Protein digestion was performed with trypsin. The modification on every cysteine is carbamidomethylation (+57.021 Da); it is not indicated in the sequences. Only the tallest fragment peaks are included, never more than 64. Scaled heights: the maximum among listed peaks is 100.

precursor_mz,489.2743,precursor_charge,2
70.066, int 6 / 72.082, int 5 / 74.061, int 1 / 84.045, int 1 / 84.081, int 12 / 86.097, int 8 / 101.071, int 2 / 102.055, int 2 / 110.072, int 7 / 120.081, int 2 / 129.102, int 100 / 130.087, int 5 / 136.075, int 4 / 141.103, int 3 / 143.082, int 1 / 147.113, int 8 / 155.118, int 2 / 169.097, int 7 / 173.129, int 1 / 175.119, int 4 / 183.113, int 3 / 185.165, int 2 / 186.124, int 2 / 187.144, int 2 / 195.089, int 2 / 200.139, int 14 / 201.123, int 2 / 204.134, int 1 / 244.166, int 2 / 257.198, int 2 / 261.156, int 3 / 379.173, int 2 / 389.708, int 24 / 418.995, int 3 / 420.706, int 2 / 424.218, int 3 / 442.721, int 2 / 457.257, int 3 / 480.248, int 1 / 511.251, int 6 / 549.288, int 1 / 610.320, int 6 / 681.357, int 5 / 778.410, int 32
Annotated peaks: 147.11 is y1 +K, 204.13 is y2 +G, 261.16 is y3 +G, 424.22 is y4 +Y, 511.25 is y5 +S, 610.32 is y6 +V, 681.36 is y7 +A, 778.41 is y8 +P, 389.71 is y8 2+, 200.14 is b2 +AK, 129.10 is y1-H2O, 130.09 is y1-NH3, 186.12 is y2-H2O, 183.11 is b2-NH3, 141.10 is int PA-CO, 169.10 is int PA, 70.07 is imm. P, 72.08 is imm. V, 84.08 is imm. K-NH3, 136.08 is imm. Y
Likeliest peptide: AKPAVSYGGK
Probability correct: 99%
Mods: none
Molecular formula: C44H72N12O13
Precursor mass error: -0.1 ppm
Bond coverage: 8 of 9
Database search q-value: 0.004
Precursor neutral mass: 976.534 Da
Cleavage: one end was not made by the enzyme
Residues whose order the peaks leave open: A1-K2